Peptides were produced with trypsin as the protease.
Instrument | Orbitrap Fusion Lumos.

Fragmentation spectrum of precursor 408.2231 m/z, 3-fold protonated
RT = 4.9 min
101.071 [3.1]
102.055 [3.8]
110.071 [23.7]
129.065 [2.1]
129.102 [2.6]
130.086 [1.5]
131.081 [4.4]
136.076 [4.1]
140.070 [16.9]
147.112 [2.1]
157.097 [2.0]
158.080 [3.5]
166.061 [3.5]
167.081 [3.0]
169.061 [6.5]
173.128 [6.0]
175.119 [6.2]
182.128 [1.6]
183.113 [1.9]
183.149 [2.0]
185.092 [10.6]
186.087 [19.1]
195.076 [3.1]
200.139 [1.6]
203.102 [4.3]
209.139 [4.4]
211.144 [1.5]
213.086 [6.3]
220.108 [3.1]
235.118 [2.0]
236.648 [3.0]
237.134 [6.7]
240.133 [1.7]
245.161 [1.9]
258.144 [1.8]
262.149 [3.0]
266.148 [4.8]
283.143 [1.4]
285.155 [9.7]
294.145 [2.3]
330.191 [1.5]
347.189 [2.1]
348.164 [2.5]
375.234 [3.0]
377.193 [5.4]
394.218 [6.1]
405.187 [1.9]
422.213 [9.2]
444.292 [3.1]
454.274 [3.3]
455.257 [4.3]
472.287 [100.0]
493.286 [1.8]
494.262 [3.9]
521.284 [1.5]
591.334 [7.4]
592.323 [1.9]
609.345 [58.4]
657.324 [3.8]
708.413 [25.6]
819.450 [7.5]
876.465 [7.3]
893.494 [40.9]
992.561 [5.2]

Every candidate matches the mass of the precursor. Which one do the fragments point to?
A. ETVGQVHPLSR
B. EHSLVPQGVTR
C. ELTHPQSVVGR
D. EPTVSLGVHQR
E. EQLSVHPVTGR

Answer: A
b and y ions matched to peaks: 9 for A, 2 for B, 1 for C, 1 for D and 1 for E.

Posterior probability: 0.99
Interpreted peaks:
  472.287 y4
  609.345 y5
  893.494 y8
  708.413 y6
  110.071 Imm-H
  186.087 internal GQ
  285.155 internal VGQ
  422.213 internal GQVH
  819.450 y7-NH3
  591.334 y5-H2O
  876.465 y8-NH3
  237.134 internal VH
  213.086 b2-H2O
  175.119 y1
  992.561 y9
  209.139 internal VH-CO
  455.257 y4-NH3
  203.102 a2
  102.055 a1
  454.274 y4-H2O
  101.071 Imm-Q
  236.648 y4 2+
  262.149 y2
  375.234 y3
  129.102 internal VG-CO
  235.118 internal HP
  183.149 internal PL-CO
  157.097 internal VG
  592.323 y5-NH3
  258.144 internal TVG
  240.133 internal TVG-H2O
  211.144 internal PL